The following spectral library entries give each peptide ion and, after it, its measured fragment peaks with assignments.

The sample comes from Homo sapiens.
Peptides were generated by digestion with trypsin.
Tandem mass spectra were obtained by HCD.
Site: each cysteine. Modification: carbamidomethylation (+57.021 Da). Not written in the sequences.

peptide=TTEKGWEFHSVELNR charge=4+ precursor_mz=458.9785
(102.055, 178) <immonium E>
(110.071, 733) <immonium H>
(120.081, 283) <immonium F>
(129.102, 999)
(130.065, 159)
(130.086, 516)
(136.075, 136)
(157.097, 180)
(159.091, 139) <immonium W>
(159.112, 129)
(175.107, 227) <a2>
(175.119, 264) <y1>
(185.091, 114) <b2-H2O>
(187.143, 110)
(199.180, 119)
(203.102, 323) <b2>
(240.133, 249)
(244.108, 176) <internal GW>
(289.161, 134) <y2>
(402.244, 275) <y3>
(418.719, 129) <y7-H2O(2+)>
(427.726, 199) <y7(2+)>
(495.585, 104)
(501.257, 245) <y8(2+)>
(531.288, 503) <y4>
(532.267, 124)
(533.285, 113)
(538.265, 128)
(556.779, 106) <y9-H2O(2+)>
(577.953, 117) <y14(3+)>
(590.303, 346)
(630.357, 314) <y5>
(652.342, 107)
(670.350, 108)
(678.323, 145) <y11-H2O(2+)>
(687.329, 416) <y11(2+)>
(717.387, 700) <y6>
(751.378, 218) <y12(2+)>
(854.443, 175) <y7>
(1001.507, 103) <y8>
Confidence: confident

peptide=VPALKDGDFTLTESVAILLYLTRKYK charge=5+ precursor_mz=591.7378
(129.102, 81) <y1-H2O>
(157.133, 133) <internal AL-CO>
(159.113, 82)
(185.128, 97) <internal AL>
(199.181, 93) <internal IL-CO>
(219.210, 78)
(227.175, 92) <internal IL>
(237.221, 114)
(250.987, 999)
(265.003, 119)
(272.969, 279)
(298.212, 90) <internal AIL>
(300.118, 105)
(310.176, 78) <y2>
(355.069, 412)
(486.292, 121) <y7(2+)>
(495.938, 204)
(522.773, 79) <b10(2+)>
(542.829, 382) <y8(2+)>
(561.293, 105)
(599.370, 589) <y9(2+)>
(620.830, 163) <b12-H2O(2+)>
(655.913, 405) <y10(2+)>
(679.331, 76)
(685.855, 75)
(691.431, 940) <y11(2+)>
(694.359, 68) <b13(2+)>
(695.428, 74)
(719.858, 68)
(728.868, 229) <b14-H2O(2+)>
(737.871, 88) <b14(2+)>
(738.374, 100) <b14(2+) iso1>
(740.962, 100) <y12(2+)>
(784.481, 223) <y13(2+)>
(808.503, 123) <y6>
(849.001, 82) <y14(2+)>
(971.564, 230) <y7>
(1044.534, 88) <b10>
(1084.647, 118) <y8>
(1157.607, 76) <b11>
Confidence: confident